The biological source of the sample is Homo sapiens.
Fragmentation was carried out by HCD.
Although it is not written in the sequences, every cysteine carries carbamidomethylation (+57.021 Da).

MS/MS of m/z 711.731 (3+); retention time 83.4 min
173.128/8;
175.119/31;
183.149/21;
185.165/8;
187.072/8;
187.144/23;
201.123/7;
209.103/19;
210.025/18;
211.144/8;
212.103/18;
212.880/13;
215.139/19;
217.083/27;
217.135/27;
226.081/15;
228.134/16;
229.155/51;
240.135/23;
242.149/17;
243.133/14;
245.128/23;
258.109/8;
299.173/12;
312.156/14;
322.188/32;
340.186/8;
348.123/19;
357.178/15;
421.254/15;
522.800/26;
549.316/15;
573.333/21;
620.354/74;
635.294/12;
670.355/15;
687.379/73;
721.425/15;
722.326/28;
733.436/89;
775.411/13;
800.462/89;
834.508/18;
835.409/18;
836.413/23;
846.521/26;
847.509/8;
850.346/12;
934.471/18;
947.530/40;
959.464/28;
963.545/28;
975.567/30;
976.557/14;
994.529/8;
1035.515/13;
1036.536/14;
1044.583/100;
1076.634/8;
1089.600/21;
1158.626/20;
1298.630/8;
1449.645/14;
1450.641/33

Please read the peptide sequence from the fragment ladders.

The precursor's neutral mass is 2132.171 Da, given m/z 711.731 and charge 3+.

Reading the y ions from the C-terminus, with water plus a proton (19.018) as the start:
y1 175.119: +156.101 = R
y? 573.333: +398.214 = an unread stretch
y? 687.379: +114.046 = N
y? 800.462: +113.083 = L/I
y? 947.530: +147.068 = F
y? 1044.583: +97.053 = P
y? 1158.626: +114.043 = N
Interval from the last y ion to the full peptide (MH+): 974.55 = an unread stretch

Take a proton (1.007) as the start and read the b series from the N-terminus:
b2 209.103: +208.096 = a gap (could be A + H, in either order)
b3 322.188: +113.085 = L/I
b4 421.254: +99.066 = V
b5 549.316: +128.062 = Q
b6 620.354: +71.038 = A
b7 733.436: +113.082 = L/I
b8 846.521: +113.085 = L/I
b9 975.567: +129.046 = E
b10 1089.600: +114.033 = N

Result: <gap 208.096>LVQALLENPFLN<gap 398.214>R, incomplete where a mass is shown. L stands for leucine or isoleucine, which have the same mass.

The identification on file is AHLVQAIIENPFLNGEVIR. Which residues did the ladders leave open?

208.096 = AH (calculated 208.096)
398.214 = GEVI (calculated 398.217)
Total: 2132.174 Da calculated, 2132.171 Da from the precursor.

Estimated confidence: 99%
Ion assignments: 175.12 -> y1, 573.33 -> y5, 687.38 -> y6, 800.46 -> y7, 947.53 -> y8, 1044.58 -> y9, 522.80 -> y9^2+, 1158.63 -> y10, 209.10 -> b2, 322.19 -> b3, 421.25 -> b4, 549.32 -> b5, 620.35 -> b6, 733.44 -> b7, 846.52 -> b8, 975.57 -> b9, 1089.60 -> b10, 670.36 -> y6-NH3, 187.07 -> int(GE), 212.10 -> int(NP), 215.14 -> int(IE-CO), 217.14 -> int(PF-CO), 228.13 -> int(VQ), 243.13 -> int(IE), 245.13 -> int(PF), 299.17 -> int(VQA), 357.18 -> int(IEN)